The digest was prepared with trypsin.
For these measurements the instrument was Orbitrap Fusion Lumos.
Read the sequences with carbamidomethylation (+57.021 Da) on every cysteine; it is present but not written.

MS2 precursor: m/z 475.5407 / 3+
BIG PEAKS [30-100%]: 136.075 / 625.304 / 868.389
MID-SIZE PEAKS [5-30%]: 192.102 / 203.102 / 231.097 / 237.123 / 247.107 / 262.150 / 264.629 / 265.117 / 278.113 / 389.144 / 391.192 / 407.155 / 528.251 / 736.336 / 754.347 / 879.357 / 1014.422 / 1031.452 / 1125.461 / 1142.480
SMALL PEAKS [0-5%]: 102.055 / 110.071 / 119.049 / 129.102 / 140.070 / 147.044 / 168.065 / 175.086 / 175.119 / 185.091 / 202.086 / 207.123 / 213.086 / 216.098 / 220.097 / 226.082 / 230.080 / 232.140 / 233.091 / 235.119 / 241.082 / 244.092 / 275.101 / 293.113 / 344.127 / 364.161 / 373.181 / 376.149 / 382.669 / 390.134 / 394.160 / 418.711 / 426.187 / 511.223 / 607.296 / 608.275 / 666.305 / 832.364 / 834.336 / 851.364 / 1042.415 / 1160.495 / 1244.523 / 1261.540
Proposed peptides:
1. YTEYNEPHESR, 0.99
Mods: none | Chemical formula: C61H85N17O23 | Precursor mass error: -0.1 ppm | Bonds covered: 10 of 10 | Order taken from the database: none
Assigned peaks:
y1 175.119
y2 262.150
y3 391.192
y4 528.251
y4^2+ 264.629
y5 625.304
y6 754.347
y7 868.389
y8 1031.452
y9 1160.495
y10 1261.540
b2 265.117
b3 394.160
y3-H2O 373.181
y4-NH3 511.223
y5-H2O 607.296
y5-NH3 608.275
y6-H2O 736.336
y7-NH3 851.364
y7-NH3^2+ 426.187
y8-NH3 1014.422
y9-H2O 1142.480
y10-NH3 1244.523
b2-H2O 247.107
b3-H2O 376.149
b7-H2O 879.357
a2 237.123
TE-CO internal 203.102
PH-CO internal 207.123
TE-H2O internal 213.086
NE-CO internal 216.098
NE-H2O internal 226.082
TE internal 231.097
PH internal 235.119
NE internal 244.092
EY-H2O internal 275.101
YN internal 278.113
EY internal 293.113
EPH internal 364.161
EYN-H2O internal 389.144
EYN internal 407.155
imm(E) 102.055
imm(H) 110.071
imm(Y) 136.075